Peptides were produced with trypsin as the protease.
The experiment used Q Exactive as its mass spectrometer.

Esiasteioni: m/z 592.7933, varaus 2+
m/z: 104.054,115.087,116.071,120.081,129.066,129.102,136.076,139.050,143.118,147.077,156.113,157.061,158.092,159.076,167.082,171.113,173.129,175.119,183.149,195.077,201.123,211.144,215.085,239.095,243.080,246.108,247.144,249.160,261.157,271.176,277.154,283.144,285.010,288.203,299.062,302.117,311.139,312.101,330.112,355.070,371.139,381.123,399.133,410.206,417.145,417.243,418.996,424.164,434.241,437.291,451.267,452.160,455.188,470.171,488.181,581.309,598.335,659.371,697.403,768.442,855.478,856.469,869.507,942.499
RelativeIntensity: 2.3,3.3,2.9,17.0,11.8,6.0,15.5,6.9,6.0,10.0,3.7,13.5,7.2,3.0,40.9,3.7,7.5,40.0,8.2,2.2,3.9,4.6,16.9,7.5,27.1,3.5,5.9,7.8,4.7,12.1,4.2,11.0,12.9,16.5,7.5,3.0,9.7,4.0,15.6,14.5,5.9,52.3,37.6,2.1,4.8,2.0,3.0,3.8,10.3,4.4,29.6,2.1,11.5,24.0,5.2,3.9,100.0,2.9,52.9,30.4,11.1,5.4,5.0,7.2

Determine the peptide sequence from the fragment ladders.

Converting the precursor at m/z 592.7933 (2+) to neutral mass gives 1183.572 Da.

The y series goes from the C-terminus, and its starting value is water plus a proton (19.018):
y1 175.119: +156.101 = R
y2 288.203: +113.084 = L/I
y3 451.267: +163.064 = Y
y4 598.335: +147.068 = F
y5 697.403: +99.068 = V
y6 768.442: +71.039 = A
y7 855.478: +87.036 = S
y8 942.499: +87.021 = S
Step from the final y ion to the whole peptide (MH+): 242.08 = an unread stretch

The b series is read from the N-terminus and starts from a proton (1.007):
b? 243.080: +242.073 = an unread stretch
b? 330.112: +87.032 = S
b? 417.145: +87.033 = S
b? 488.181: +71.036 = A

Reading, N- to C-terminus: <242.073>SSAVFYLR (unresolved stretches are given as masses). Each L may be isoleucine.

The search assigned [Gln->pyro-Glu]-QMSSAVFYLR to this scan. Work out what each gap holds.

242.073 = [Gln->pyro-Glu]-QM (calculated 242.073)
Peptide mass: 1183.570 Da (calculated).

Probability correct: 0.99
Peak assignments: M immonium (104.054), F immonium (120.081), Y immonium (136.076), int. AV-CO (143.118), y1-NH3 (158.092), int. SA (159.076), int. AV (171.113), y1 (175.119), a2 (215.085), b2 (243.080), int. SSA (246.108), int. VF (247.144), int. YL-CO (249.160), y2-NH3 (271.176), int. YL (277.154), int. FY-CO (283.144), y2 (288.203), a3 (302.117), int. FY (311.139), b3-H2O (312.101), b3 (330.112), b4-H2O (399.133), int. VFY (410.206), b4 (417.145), y3-NH3 (434.241), y3 (451.267), b5-H2O (470.171), b5 (488.181), y4-NH3 (581.309), y4 (598.335), y5 (697.403), y6 (768.442), y7 (855.478), y8 (942.499)